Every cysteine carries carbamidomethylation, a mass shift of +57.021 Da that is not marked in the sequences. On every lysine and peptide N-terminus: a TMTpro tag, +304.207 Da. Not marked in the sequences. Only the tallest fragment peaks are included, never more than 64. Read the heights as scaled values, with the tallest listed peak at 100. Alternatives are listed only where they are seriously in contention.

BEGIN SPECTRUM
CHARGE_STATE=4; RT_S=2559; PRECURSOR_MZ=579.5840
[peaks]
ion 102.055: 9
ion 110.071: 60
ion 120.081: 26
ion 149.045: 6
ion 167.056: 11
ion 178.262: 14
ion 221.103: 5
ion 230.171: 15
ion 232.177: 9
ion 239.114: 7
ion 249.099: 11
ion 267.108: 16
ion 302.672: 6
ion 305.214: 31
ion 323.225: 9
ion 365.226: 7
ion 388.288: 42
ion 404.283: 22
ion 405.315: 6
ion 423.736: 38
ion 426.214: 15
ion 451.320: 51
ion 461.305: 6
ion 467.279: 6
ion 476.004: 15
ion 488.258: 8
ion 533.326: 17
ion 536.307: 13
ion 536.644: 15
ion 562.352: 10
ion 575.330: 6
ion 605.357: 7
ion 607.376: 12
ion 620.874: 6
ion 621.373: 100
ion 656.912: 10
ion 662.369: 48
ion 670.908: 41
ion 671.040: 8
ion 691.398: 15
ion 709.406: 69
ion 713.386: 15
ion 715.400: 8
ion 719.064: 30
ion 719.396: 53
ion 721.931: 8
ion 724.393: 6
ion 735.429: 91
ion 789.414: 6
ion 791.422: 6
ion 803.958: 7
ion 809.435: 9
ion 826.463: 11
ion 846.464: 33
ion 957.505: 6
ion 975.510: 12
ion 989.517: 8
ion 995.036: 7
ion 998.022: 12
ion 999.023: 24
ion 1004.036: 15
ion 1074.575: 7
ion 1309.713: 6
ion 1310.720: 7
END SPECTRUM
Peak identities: 451.320 [y1], 709.406 [y3], 846.464 [y4], 423.736 [y4(2+)], 975.510 [y5], 488.258 [y5(2+)], 1074.575 [y6], 404.283 [b1], 533.326 [b2], 662.369 [b3], 809.435 [b4], 621.373 [b5(2+)], 670.908 [b6(2+)], 735.429 [b7(2+)], 803.958 [b8(2+)], 536.307 [b8(3+)], 562.352 [y2-H2O], 691.398 [y3-H2O], 957.505 [y5-H2O], 791.422 [b4-H2O], 575.330 [parent-NH3(4+)], 239.114 [internal-EH-CO], 249.099 [internal-EH-H2O], 267.108 [internal-EH], 102.055 [immonium E], 110.071 [immonium H], 120.081 [immonium F], 305.214 [tag ion], 536.644 [b8(3+) M+1]
Assignment: VEEFKVEHEEK
Estimated probability: 99%
Matched intensity: 65%
Bonds covered: 9 of 10
Species: Mus musculus
Observed mass: 2314.307 Da
Residues whose order the peaks leave open: none

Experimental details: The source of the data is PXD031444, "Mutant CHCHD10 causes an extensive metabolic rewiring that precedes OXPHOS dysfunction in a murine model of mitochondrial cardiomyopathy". The sample was taken from Mus musculus. Conditions of this sample: material: heart. Proteolytic enzyme: trypsin. Instrument: Orbitrap Fusion Lumos, HCD.